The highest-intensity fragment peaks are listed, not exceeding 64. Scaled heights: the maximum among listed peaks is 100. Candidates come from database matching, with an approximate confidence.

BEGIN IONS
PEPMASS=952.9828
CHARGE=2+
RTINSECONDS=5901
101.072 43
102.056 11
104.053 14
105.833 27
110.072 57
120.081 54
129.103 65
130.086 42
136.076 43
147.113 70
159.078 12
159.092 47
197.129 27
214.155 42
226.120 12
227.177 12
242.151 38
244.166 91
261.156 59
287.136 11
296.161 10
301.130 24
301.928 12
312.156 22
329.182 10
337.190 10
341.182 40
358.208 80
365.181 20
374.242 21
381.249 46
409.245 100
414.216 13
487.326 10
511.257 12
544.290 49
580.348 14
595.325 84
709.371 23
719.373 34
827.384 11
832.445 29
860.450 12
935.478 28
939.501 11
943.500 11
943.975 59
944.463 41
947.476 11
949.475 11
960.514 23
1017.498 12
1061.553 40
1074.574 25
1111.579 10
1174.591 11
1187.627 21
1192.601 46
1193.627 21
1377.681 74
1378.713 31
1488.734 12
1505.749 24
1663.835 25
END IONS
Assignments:
- y1 +K, 147.113
- y2 +N, 261.156
- y3 +I, 374.242
- y4 +L, 487.326
- y6 +CE, 719.373
- y7 +L, 832.445
- y8 +Q, 960.514
- y9 +T, 1061.553
- y10 +M, 1192.601
- y12 +GQ, 1377.681
- y13 +Q, 1505.749
- y15 +SA, 1663.835
- b2 +QL, 242.151
- b3 +S, 329.182
- y1-18, 129.103
- y1-17, 130.086
- y8-17, 943.500
- y10-18, 1174.591
- y13-17, 1488.734
- b3-17, 312.156
- b5-17, 511.257
- b8-17, 827.384
- a1, 101.072
- a2, 214.155
- p-18(2+), 943.975
- p-17(2+), 944.463
- int. SA, 159.078
- int. LI, 227.177
- int. SAQ, 287.136
- imm. E, 102.056
- imm. M, 104.053
Likeliest peptide: QLSAQGQMTQLCELINK (0.99)
Modifications: none
Elemental formula: C79H137N23O27S2
Mass error: +0.8 ppm
Intensity explained: 46%
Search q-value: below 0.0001
Observed mass: 1903.951 Da
Stretches of unproven order: Q1-L2, G6-Q7, C12-E13

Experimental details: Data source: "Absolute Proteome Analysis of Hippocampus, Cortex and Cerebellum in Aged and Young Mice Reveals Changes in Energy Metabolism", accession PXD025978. The sample was taken from Mus musculus. Conditions of this sample: strain: C57BL/10J; extract: SDS lysate, MED FASP LysC and trypsin digest. The sample was digested using trypsin. MS/MS on Q Exactive HF, fragmentation by HCD.